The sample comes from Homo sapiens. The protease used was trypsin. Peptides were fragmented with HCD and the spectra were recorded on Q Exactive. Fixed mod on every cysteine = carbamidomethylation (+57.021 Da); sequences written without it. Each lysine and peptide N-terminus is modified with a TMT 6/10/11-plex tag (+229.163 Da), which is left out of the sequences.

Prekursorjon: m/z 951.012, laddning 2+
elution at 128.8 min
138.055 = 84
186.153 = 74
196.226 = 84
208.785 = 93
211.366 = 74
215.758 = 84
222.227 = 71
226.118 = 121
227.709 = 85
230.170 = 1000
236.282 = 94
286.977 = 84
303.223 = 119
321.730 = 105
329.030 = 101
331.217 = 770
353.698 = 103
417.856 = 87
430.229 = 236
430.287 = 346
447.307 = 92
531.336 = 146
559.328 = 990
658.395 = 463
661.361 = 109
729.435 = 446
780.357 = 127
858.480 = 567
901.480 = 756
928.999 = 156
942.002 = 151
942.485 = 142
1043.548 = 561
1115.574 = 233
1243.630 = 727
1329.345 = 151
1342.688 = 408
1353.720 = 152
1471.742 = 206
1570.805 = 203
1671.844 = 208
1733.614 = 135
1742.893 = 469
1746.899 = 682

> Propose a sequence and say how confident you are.
TVEVAEGEAVRTPQSV
How sure: 99%
Other candidates: none

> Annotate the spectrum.
226.12 = internal-PQ | 230.17 = intact tag | 303.22 = a_1 | 331.22 = b_1 | 430.23 = y_4 | 430.29 = b_2 | 531.34 = a_3 | 559.33 = b_3 | 658.40 = b_4 | 729.44 = b_5 | 858.48 = b_6 | 942.00 = precursor-H2O++ | 1043.55 = y_10 | 1115.57 = b_9 | 1243.63 = y_12 | 1342.69 = y_13 | 1353.72 = b_11-NH3 | 1471.74 = y_14 | 1570.81 = y_15

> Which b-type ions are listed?
b1, b2, b3, b4, b5, b6 and b9.

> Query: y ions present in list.
y4, y10, y12, y13, y14 and y15.

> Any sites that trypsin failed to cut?
1 altogether: after R11.

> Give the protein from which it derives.
Protein LYRIC (MTDH, Q86UE4), residues 132 to 147.